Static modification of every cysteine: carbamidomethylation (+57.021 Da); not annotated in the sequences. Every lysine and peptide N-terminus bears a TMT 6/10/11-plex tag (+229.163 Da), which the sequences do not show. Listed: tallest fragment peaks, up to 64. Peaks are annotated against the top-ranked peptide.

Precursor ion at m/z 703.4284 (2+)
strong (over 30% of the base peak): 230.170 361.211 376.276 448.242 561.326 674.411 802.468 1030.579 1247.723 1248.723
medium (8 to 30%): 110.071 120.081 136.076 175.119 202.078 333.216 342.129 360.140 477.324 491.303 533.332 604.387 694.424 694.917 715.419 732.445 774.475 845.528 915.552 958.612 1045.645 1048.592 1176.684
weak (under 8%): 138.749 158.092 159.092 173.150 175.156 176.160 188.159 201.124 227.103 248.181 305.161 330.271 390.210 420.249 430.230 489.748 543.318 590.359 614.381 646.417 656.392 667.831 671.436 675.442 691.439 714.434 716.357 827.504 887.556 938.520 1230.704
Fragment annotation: {"376.276": "y1 +K", "491.303": "y2 +D", "604.387": "y3 +L", "732.445": "y4 +Q", "845.528": "y5 +L", "958.612": "y6 +L", "1045.645": "y7 +S", "361.211": "b1 +M", "448.242": "b2 +S", "561.326": "b3 +L", "674.411": "b4 +L", "802.468": "b5 +Q", "915.552": "b6 +L", "1030.579": "b7 +D", "714.434": "y4-H2O", "715.419": "y4-NH3", "430.230": "b2-H2O", "543.318": "b3-H2O", "333.216": "a1", "420.249": "a2", "533.332": "a3", "646.417": "a4", "774.475": "a5", "887.556": "a6", "694.424": "parent-H2O(2+)", "694.917": "parent-NH3(2+)", "201.124": "internal SL", "230.170": "tag ion"}
Shortlist: {"MSLLQLDK": "99%"}
Modified residues: only the fixed ones
Formula: C57[13C]8H114N12[15N]2O17S
Monoisotopic mass: 1404.8416 Da
Protein: Multifunctional fusion protein (secD, A0A411DM27)
Location: 274-281
Neutral mass: 1404.842 Da
Cleavage: one end was not made by the enzyme
Residues the ladder does not order: none

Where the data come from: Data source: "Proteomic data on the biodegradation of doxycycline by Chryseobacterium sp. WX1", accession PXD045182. The sample was taken from Chryseobacterium sp. P567. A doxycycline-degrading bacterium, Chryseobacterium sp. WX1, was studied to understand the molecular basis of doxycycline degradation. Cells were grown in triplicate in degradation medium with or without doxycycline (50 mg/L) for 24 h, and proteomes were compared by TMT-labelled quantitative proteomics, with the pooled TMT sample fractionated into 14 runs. Sample details: strain: WX1; material: cells; time: 24 h; medium: doxycycline degradation medium. Cleaved with trypsin. Measured on Orbitrap Exploris 480 (HCD).